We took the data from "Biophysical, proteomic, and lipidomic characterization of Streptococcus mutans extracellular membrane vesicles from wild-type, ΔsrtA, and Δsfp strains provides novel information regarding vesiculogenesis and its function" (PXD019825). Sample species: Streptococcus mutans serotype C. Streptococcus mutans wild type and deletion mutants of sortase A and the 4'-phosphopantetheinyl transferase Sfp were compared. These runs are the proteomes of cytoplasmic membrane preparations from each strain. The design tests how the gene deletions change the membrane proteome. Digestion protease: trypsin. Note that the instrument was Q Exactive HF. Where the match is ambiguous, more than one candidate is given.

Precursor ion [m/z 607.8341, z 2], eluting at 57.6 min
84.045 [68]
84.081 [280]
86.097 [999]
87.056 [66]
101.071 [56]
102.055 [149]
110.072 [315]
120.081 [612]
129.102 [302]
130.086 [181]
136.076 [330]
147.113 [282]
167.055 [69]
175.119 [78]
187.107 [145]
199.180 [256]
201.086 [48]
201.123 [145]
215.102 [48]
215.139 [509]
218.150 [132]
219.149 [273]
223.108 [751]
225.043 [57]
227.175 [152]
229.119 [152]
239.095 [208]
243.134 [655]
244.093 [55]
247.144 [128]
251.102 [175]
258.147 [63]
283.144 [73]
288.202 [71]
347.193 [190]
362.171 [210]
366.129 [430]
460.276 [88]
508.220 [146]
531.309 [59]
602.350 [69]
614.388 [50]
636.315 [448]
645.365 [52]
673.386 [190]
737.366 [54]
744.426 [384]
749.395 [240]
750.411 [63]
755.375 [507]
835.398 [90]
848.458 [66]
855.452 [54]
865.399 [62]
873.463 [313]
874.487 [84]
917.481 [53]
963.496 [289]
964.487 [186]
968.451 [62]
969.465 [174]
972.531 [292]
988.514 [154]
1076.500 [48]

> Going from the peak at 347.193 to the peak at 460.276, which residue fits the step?
A residue mass of 113.084, that of leucine or isoleucine (L/I), matches the observed gap of 113.083.

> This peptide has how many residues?
Residues: 12.

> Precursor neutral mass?
First m/z − 1.00728, then × 2: 1213.654 Da.

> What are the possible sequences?
LEVEAAAALAEK
How sure: firm, 99%

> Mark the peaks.
147.113,y1
347.193,y3
460.276,y4
531.309,y5
602.350,y6
673.386,y7
744.426,y8
873.463,y9
972.531,y10
243.134,b2
129.102,y1-H2O
130.086,y1-NH3
258.147,y2-H2O
855.452,y9-H2O
215.139,a2
84.045,imm. E-H2O
84.081,imm. K-NH3
86.097,imm. L/I
102.055,imm. E
Probably co-isolated: FVDVPGYGYAK, 2+, precursor 608.31. Ions: y2 218.150, b2 247.144, b3 362.171, y7 755.375, b8 835.398, y9 969.465